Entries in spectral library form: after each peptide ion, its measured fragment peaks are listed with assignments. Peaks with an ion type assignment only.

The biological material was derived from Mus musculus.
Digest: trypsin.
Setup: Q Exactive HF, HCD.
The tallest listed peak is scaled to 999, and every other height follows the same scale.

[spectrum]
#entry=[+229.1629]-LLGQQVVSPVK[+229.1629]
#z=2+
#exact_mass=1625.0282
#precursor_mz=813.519
#MZ I(rel) assignment
186.088 25 internal GQ
228.135 21 internal QV
230.170 999 tag ion
257.125 23 internal QQ
299.172 42 internal LGQ
314.146 36 internal GQQ
315.259 251 a1
343.254 436 b1
359.249 11 y1-NH3
376.275 406 y1
413.214 22 internal GQQV
427.230 27 internal LGQQ
428.343 58 a2
456.338 218 b2
475.344 38 y2
513.360 129 b3
572.397 434 y3
613.424 106 a4
641.419 236 b4
659.429 315 y4
741.482 101 a5
758.498 152 y5
769.477 341 b5
840.551 55 a6
857.568 47 y6
868.546 254 b6
939.619 27 a7
967.615 160 b7
985.624 30 y7
1026.651 26 a8
1036.635 28 b8-H2O
1054.647 77 b8
1170.705 37 y9
1283.789 29 y10
Confidence in the match: probable, 90%

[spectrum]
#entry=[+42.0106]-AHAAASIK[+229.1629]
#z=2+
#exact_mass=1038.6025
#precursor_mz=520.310
#MZ I(rel) assignment
143.082 18 internal AA
181.108 94 internal HA-CO
209.103 160 internal HA
223.119 100 a2
230.114 23 internal AAS
230.170 300 tag ion
233.103 72 b2-H2O
251.114 999 b2
280.140 41 internal HAA
294.156 65 a3
301.151 15 internal AAAS
304.140 33 b3-H2O
322.151 375 b3
351.178 15 internal HAAA
375.177 24 b4-H2O
376.275 338 y1
393.188 127 b4
464.225 17 b5
489.360 103 y2
533.247 16 b6-H2O
576.392 148 y3
647.429 142 y4
718.466 167 y5
789.504 117 y6
Confidence in the match: confident, 99%

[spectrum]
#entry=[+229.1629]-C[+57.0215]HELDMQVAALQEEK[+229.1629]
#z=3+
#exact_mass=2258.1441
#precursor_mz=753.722
#MZ I(rel) assignment
171.113 43 internal VA
230.171 999 tag ion
242.150 97 internal LQ
247.075 55 internal DM
260.107 56 internal MQ
328.655 178 b3(2+)
376.275 647 y1
385.197 54 b4(2+)
390.201 153 b1
442.711 986 b5(2+)
487.308 49 y2-H2O
488.219 33 internal LDMQ
499.265 55 a2
505.319 492 y2
508.231 126 b6(2+)
527.260 350 b2
572.260 278 b7(2+)
616.350 107 y3-H2O
621.794 48 b8(2+)
628.307 124 a3
634.361 400 y3
656.303 399 b3
744.409 58 y4-H2O
745.393 264 y4-NH3
762.419 299 y4
769.388 200 b4
875.505 190 y5
884.414 765 b5
946.540 169 y6
1015.455 252 b6
1017.575 128 y7
1116.638 38 y8
1143.514 104 b7
Confidence in the match: confident, 99%